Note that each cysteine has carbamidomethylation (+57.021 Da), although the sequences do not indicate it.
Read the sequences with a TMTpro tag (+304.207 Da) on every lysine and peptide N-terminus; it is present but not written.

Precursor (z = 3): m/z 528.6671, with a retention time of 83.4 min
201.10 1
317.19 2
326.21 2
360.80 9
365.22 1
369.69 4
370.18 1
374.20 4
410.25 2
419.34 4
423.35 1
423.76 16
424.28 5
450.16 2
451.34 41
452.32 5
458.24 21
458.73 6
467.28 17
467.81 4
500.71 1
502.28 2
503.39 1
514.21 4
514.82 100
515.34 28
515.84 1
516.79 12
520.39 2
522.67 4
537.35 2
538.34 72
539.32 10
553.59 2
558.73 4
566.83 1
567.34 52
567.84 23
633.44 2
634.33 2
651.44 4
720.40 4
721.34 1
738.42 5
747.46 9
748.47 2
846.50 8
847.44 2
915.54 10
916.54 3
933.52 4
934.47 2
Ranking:
1. IDTIVSLSK: confident, 99%
Mods: only the fixed ones; Elemental formula: C59[13C]14H128N12[15N]4O21; Precursor error: +0.2 ppm; Intensity explained: 80%; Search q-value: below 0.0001; From protein: Glycine--tRNA ligase (glyQS, A0A291Q815); Position in protein: 6-14; Protein's organism: Streptomyces formicae; Measured neutral mass: 1582.979 Da; Order not shown by the fragments: I1-I4
Annotation: 360.80 is y4-H2O^2+; 369.69 is y4^2+; 374.20 is b4^2+; 419.34 is y5^2+; 423.76 is b5^2+; 451.34 is y1; 452.32 is y1 13C; 458.24 is b6-H2O^2+; 514.82 is b7-H2O^2+; 515.34 is b2-H2O; 520.39 is y2-H2O; 522.67 is precursor-H2O^3+; 538.34 is y2; 539.32 is y2 13C; 567.34 is b8^2+; 633.44 is y3-H2O; 651.44 is y3; 738.42 is y4; 747.46 is b4; 748.47 is b4 13C; 846.50 is b5; 847.44 is b5 13C; 915.54 is b6-H2O; 916.54 is b6-H2O 13C; 933.52 is b6; 934.47 is b6 13C

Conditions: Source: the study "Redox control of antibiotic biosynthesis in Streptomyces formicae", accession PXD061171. Species: Streptomyces formicae. Conditions of this sample: material: whole-cell biomass; medium: SFM agar; time: 5 days growth. Cleaved with trypsin. Acquisition: CID on Orbitrap Eclipse. Fragments were measured at unit resolution, so match them within 0.5 m/z.